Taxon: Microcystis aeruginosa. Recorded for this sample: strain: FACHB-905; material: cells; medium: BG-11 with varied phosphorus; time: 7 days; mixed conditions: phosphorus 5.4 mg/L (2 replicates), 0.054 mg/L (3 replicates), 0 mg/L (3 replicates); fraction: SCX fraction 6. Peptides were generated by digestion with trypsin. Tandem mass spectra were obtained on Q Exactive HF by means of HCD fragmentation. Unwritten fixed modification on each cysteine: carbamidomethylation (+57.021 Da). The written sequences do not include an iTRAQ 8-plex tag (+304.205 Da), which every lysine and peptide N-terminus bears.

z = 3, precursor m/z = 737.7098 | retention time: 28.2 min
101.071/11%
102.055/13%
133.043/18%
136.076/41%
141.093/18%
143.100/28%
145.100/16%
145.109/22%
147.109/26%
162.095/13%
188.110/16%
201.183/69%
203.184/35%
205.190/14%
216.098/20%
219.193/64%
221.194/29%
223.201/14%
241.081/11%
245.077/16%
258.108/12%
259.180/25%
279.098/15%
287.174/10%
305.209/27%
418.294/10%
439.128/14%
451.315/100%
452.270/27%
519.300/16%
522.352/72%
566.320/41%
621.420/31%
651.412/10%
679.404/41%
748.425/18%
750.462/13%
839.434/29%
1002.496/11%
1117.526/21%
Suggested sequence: FNLCYDESQEVAK
Posterior probability: 99%
Mods: only the fixed ones; Monoisotopic mass: 2210.1139 Da; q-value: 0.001; From protein: Thioredoxin domain-containing protein (MAE_59730, B0JJ87); Position in protein: 103-115; Observed mass: 2210.108 Da
Explained peaks: {"451.32": "y(1)", "522.35": "y(2)", "621.42": "y(3)", "750.46": "y(4)", "566.32": "b(2)", "679.40": "b(3)", "839.43": "b(4)", "1002.50": "b(5)", "1117.53": "b(6)", "651.41": "a(3)", "439.13": "internal-CYD", "101.07": "immonium Q", "102.06": "immonium E", "133.04": "immonium C(cam)", "136.08": "immonium Y", "305.21": "tag ion"}